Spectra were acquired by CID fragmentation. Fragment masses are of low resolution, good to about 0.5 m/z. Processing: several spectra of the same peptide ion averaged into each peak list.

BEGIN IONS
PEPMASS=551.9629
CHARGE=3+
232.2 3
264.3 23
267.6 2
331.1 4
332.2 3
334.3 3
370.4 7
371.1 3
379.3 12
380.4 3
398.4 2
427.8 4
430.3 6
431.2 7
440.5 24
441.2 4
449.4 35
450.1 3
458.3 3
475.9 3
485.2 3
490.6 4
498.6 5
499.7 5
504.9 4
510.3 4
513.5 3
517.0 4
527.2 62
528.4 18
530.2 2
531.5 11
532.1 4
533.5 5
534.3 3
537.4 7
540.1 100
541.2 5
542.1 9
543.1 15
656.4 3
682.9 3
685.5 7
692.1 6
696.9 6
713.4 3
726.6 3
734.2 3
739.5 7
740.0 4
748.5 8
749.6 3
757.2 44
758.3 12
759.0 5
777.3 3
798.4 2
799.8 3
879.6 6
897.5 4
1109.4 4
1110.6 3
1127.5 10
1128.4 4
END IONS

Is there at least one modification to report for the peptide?
No, none.

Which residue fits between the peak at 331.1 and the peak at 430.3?
gap=99.2; residue=valine (V); residue mass=99.1

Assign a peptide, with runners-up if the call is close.
TGLRPMTPDGTPVVGR - 99%

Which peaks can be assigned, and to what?
232.2 = y2, 331.1 = y3, 430.3 = y4, 527.2 = y5, 264.3 = y5²⁺, 685.5 = y7, 897.5 = y9, 449.4 = y9²⁺, 748.5 = y14²⁺, 656.4 = b6, 757.2 = b7, 379.3 = b7²⁺, 427.8 = b8²⁺, 485.2 = b9²⁺, 1127.5 = b11, 510.3 = y5-NH3, 440.5 = y9-H2O²⁺ or y9-NH3²⁺, 758.3 = b7+i, 1128.4 = b11+i

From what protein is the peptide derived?
D-amino acid dehydrogenase (dadA, P0A6J5), residues 352 to 367.